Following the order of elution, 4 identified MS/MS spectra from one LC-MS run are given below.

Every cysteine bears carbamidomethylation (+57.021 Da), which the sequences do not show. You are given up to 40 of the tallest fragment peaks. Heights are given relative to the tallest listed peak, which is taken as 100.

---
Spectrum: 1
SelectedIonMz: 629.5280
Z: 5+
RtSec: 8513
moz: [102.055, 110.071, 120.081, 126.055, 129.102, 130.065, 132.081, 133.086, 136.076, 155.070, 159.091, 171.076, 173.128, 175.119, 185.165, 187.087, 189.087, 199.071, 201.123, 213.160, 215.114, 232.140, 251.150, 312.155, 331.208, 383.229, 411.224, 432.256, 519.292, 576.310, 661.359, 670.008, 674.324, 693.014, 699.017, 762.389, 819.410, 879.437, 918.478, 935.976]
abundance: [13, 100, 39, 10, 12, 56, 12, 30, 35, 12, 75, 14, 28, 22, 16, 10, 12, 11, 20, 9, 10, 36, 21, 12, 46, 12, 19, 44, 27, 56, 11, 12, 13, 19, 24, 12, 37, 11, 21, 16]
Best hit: ESIVLHGATLQEHTCVLHSIVGWGSTVGR
Probability: 0.90
Competing matches: none
Marked peaks: {"H immonium": 110.071, "W immonium": 159.091, "y6": 576.310, "y3": 331.208, "y4": 432.256, "y8": 819.410, "y2": 232.140, "internal-SI-CO": 173.128, "y5": 519.292, "y1": 175.119, "y9": 918.478, "internal-LH": 251.150, "internal-SI": 201.123, "b4-H2O": 411.224, "b17-H2O^2": 935.976, "internal-IV-CO": 185.165, "a1": 102.055, "y7": 762.389, "b3-H2O": 312.155, "a2": 189.087, "b16-H2O^2": 879.437, "b2-H2O": 199.071, "y2-NH3": 215.114, "internal-IV": 213.160}

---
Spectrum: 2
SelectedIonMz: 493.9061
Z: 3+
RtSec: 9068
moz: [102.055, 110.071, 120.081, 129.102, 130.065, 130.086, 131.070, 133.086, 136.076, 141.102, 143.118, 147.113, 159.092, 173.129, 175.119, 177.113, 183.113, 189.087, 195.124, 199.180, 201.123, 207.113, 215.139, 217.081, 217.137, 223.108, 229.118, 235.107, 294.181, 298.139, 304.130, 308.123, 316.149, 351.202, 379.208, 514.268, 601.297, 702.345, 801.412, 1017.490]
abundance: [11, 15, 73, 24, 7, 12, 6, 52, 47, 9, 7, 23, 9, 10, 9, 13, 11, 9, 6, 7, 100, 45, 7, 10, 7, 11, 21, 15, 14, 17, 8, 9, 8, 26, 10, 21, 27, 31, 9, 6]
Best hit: DLSFSEVTSYGFK
Probability: 0.99
Competing matches: none
Marked peaks: {"a2": 201.123, "F immonium": 120.081, "Y immonium": 136.076, "internal-SF-CO": 207.113, "y6": 702.345, "y5": 601.297, "y3": 351.202, "y1-H2O": 129.102, "y1": 147.113, "y4": 514.268, "b2": 229.118, "b3-H2O": 298.139, "internal-SF": 235.107, "y2": 294.181, "y1-NH3": 130.086, "E immonium": 102.055, "internal-SE": 217.081, "internal-TS": 189.087, "y7": 801.412, "internal-SYG": 308.123, "b3": 316.149, "y9": 1017.490}

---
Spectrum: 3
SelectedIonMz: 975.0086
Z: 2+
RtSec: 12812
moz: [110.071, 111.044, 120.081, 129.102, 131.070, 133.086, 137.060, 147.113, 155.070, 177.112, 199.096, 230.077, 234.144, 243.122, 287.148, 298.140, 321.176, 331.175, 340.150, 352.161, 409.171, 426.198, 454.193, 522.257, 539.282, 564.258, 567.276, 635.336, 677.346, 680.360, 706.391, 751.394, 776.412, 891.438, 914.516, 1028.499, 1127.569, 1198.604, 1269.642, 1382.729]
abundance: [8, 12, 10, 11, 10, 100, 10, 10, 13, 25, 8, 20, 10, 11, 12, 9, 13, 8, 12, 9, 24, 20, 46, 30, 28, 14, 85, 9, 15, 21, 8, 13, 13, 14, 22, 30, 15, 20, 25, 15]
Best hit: [-17.0265]-QLDNILAAVHDVLNESSK
Probability: 0.99
Competing matches: none
Marked peaks: {"b5": 567.276, "b4": 454.193, "y9": 1028.499, "a5": 539.282, "y12": 1269.642, "b6": 680.360, "internal-DN": 230.077, "a4": 426.198, "y11": 1198.604, "y13": 1382.729, "y6": 677.346, "y10": 1127.569, "y8": 891.438, "y5": 564.258, "y7": 776.412, "y3": 321.176, "b7": 751.394, "b3": 340.150, "y1-H2O": 129.102, "y1": 147.113, "y2": 234.144, "internal-VHD": 352.161, "H immonium": 110.071}

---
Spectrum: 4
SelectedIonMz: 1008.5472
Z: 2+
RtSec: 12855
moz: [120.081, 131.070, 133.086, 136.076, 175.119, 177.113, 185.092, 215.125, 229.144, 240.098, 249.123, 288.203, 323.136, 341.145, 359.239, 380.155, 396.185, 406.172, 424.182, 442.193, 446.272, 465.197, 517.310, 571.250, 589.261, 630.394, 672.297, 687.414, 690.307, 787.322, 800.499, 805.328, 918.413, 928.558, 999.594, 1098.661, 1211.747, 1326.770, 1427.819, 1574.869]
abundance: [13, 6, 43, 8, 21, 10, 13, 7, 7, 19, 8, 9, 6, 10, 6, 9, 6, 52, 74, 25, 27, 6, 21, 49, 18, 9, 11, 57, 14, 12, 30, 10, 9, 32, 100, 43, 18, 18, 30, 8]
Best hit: [-17.0265]-QQTTFTDLVAQLGLASALR
Probability: 0.99
Competing matches: none
Marked peaks: {"y10": 999.594, "b4-H2O": 424.182, "y7": 687.414, "b5-H2O": 571.250, "y11": 1098.661, "y9": 928.558, "y8": 800.499, "y14": 1427.819, "y4": 446.272, "b4": 442.193, "y1": 175.119, "y5": 517.310, "b2": 240.098, "y12": 1211.747, "b5": 589.261, "y13": 1326.770, "b6": 690.307, "F immonium": 120.081, "b7-H2O": 787.322, "b6-H2O": 672.297, "b3": 341.145, "b7": 805.328, "b8": 918.413, "y2": 288.203, "y6": 630.394, "internal-TF": 249.123, "internal-TFTD": 465.197, "b3-H2O": 323.136, "y3": 359.239}

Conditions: Taxonomy: Homo sapiens. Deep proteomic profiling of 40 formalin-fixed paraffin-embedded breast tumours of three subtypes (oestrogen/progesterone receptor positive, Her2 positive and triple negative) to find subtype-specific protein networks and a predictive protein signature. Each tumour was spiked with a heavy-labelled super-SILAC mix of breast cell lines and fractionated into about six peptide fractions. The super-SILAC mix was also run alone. Experimental condition: material: breast tumour tissue (FFPE) spiked with super-SILAC mix. For digestion, trypsin was used. Fragmentation used: HCD.